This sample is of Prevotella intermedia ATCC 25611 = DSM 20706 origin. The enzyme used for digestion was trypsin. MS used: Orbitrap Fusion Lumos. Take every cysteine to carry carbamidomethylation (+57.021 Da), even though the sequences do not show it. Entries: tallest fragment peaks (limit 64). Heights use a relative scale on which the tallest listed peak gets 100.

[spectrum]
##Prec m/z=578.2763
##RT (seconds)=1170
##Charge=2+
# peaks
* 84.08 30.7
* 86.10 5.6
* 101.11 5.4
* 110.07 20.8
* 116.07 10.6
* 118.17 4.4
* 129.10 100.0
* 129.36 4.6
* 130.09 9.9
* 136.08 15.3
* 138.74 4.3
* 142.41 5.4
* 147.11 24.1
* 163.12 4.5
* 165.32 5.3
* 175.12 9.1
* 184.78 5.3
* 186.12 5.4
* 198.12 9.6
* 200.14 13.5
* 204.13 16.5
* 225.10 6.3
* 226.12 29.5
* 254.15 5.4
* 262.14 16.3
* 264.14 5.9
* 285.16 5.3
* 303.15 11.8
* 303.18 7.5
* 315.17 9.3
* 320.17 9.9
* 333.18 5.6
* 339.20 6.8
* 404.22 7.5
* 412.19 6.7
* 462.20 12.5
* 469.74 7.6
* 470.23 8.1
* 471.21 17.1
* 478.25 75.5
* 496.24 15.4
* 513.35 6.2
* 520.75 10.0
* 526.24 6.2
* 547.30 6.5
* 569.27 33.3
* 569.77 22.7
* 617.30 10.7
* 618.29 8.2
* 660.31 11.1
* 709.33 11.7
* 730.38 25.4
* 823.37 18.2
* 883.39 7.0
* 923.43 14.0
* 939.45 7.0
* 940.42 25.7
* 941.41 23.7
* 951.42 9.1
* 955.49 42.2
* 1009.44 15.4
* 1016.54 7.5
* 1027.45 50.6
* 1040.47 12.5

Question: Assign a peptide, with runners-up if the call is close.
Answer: {"KSGGGCIYADK": 0.99}

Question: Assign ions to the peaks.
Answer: [(84.08, "imm. K-NH3"), (86.10, "imm. L/I"), (101.11, "a1"), (129.10, "y1-H2O"), (130.09, "y1-NH3"), (136.08, "imm. Y"), (147.11, "y1"), (198.12, "b2-H2O"), (262.14, "y2"), (315.17, "y3-H2O"), (333.18, "y3"), (412.19, "b8++"), (462.20, "y9-NH3++"), (496.24, "y4"), (569.27, "prec-H2O++"), (569.77, "prec-NH3++"), (660.31, "b7"), (823.37, "b8"), (883.39, "y8"), (940.42, "y9"), (1009.44, "b10"), (1027.45, "y10")]